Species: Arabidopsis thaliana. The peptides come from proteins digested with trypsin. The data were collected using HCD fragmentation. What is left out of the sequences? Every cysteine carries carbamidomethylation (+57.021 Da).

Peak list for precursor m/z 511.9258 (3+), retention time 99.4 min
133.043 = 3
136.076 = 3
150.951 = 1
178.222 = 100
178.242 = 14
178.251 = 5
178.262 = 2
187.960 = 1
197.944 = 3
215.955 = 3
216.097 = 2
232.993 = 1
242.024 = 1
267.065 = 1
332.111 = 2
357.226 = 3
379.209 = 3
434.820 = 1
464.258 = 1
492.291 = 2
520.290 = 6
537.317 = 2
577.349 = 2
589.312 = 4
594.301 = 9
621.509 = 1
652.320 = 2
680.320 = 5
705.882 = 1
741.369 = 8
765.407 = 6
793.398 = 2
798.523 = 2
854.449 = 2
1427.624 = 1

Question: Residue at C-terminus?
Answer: R, arginine.

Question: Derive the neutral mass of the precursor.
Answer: Neutral mass = 3 × (m/z − 1.00728) = 1532.756 Da.

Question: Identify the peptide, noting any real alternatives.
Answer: RSLYCLFSQFGR
Posterior probability: 0.99

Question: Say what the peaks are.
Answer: 133.043 Imm-C(cam), 136.076 Imm-Y, 357.226 b3, 379.209 y3, 492.291 a4, 520.290 b4, 594.301 y5, 652.320 a5, 680.320 b5, 741.369 y6, 765.407 a6, 793.398 b6, 854.449 y7

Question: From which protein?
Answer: U2 small nuclear ribonucleoprotein B'' (U2B'', O22922), residues 28 to 39 (shared; other genes: 6).

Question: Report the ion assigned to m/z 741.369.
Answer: Peak m/z 741.369 -> y6: the last 6 residues (FSQFGR), charge 1+.

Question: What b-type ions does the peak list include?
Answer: b3, b4, b5 and b6.

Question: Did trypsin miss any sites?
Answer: 1 skipped, after R1.